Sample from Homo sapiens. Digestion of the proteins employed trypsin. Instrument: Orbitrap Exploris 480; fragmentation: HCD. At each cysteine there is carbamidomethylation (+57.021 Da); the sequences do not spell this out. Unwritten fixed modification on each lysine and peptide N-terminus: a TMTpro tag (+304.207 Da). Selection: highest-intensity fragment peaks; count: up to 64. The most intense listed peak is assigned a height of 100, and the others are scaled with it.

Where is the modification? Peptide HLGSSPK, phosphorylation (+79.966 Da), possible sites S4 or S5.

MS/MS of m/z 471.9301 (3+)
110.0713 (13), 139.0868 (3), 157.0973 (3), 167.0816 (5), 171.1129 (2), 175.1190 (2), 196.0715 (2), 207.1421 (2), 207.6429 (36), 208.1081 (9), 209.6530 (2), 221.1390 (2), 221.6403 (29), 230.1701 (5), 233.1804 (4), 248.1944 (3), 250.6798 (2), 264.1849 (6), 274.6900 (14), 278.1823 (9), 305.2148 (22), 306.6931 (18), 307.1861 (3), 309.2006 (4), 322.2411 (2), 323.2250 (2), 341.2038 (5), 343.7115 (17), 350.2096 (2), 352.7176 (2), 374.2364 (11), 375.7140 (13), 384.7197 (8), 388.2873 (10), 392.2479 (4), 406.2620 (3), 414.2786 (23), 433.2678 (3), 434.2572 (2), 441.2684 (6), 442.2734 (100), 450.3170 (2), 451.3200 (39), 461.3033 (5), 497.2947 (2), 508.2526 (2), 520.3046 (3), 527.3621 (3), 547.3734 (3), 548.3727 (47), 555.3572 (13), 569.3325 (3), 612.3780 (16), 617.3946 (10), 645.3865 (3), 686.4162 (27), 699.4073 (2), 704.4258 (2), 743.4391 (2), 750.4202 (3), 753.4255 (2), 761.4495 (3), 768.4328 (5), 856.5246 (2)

The modified site is S5, giving HLGSS[Phospho]PK. What is seen for b4(2+) at 350.2096 and b4 at 699.4073 fits S5 and does not fit S4.

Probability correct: 0.99
Peak labels:
m/z 110.0713: imm. H
m/z 171.1129: internal-LG
m/z 221.6403: b1(2+)
m/z 274.6900: y2(2+)
m/z 278.1823: b2(2+)
m/z 305.2148: whole tag
m/z 306.6931: b3(2+)
m/z 309.2006: y3-98(2+)
m/z 341.2038: b4-18(2+)
m/z 350.2096: b4(2+)
m/z 352.7176: y4-98(2+)
m/z 384.7197: b5-98(2+)
m/z 414.2786: a1
m/z 442.2734: b1
m/z 451.3200: y1
m/z 527.3621: a2
m/z 548.3727: y2
m/z 555.3572: b2
m/z 612.3780: b3
m/z 617.3946: y3-98
m/z 699.4073: b4
m/z 704.4258: y4-98
m/z 761.4495: y5-98
m/z 768.4328: b5-98